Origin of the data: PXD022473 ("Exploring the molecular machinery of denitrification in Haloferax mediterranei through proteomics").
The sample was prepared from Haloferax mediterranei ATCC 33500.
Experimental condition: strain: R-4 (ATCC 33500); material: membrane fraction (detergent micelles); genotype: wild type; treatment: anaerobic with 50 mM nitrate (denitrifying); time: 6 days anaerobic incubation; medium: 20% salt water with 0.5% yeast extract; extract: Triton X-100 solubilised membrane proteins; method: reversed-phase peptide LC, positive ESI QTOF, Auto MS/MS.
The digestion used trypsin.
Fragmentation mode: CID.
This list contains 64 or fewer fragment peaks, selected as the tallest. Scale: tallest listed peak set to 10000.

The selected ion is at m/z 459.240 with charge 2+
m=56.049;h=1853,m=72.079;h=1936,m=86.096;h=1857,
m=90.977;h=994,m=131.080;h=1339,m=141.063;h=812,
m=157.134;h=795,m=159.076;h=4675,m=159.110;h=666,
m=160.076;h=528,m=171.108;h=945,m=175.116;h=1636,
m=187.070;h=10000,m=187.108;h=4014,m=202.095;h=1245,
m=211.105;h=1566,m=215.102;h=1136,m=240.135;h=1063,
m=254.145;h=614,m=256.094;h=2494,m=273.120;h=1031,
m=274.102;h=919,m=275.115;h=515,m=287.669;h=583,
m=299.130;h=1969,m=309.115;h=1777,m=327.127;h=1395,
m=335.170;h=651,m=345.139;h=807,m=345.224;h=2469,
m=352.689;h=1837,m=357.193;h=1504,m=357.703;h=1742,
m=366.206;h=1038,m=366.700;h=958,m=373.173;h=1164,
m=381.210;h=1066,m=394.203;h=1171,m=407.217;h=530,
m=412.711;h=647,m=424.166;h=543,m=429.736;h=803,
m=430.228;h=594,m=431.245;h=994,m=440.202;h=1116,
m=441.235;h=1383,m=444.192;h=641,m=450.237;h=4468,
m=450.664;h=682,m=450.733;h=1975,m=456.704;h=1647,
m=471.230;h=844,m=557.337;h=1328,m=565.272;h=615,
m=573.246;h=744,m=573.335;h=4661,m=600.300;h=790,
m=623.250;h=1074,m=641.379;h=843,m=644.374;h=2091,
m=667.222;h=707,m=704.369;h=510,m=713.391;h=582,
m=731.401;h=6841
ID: GESALDVAR
Estimated confidence: very strong
Formula: C37H64N12O15
Calculated mass: 916.4614 Da
Organism: Haloferax mediterranei
Neutral mass: 916.465 Da
Order not fixed by the main ion series: G1-E2, L5-D6, V7-A8
Fragment matches: 72.08 is imm V, 86.10 is imm L/I, 159.08 is a2, 175.12 is y1, 187.07 is b2, 187.11 is internal-DV-CO, 215.10 is internal-DV, 256.09 is b3-H2O, 274.10 is b3, 327.13 is b4-H2O, 345.14 is b4, 345.22 is y3, 366.21 is y7 2+, 450.24 is p-H2O 2+, 450.73 is p-NH3 2+, 573.25 is b6, 573.34 is y5, 644.37 is y6, 713.39 is y7-H2O, 731.40 is y7